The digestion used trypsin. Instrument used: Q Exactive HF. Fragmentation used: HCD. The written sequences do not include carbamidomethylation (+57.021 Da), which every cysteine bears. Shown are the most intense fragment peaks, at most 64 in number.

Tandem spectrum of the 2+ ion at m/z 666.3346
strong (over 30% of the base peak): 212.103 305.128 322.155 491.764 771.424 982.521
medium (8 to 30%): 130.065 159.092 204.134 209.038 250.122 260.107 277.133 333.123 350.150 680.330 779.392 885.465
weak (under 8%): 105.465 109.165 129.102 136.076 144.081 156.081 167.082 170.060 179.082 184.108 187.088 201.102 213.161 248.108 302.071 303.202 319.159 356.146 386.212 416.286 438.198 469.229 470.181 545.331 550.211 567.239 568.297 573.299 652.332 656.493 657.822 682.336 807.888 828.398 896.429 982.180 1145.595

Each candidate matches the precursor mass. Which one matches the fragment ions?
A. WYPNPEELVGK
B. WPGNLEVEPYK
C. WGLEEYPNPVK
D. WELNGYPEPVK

Result: A, WYPNPEELVGK.

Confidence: near certain
Interpreted peaks:
204.13 → y2
303.20 → y3
416.29 → y4
545.33 → y5
771.42 → y7
386.21 → y7^2
885.47 → y8
982.52 → y9
491.76 → y9^2
1145.60 → y10
573.30 → y10^2
350.15 → b2
129.10 → y1-H2O
322.16 → a2
657.82 → parent-NH3^2
184.11 → int(PN-CO)
212.10 → int(PN)
213.16 → int(LV)
356.15 → int(PEE)
438.20 → int(PNPE)
469.23 → int(PEEL)
567.24 → int(PNPEE)
568.30 → int(PEELV)
136.08 → imm. Y
159.09 → imm. W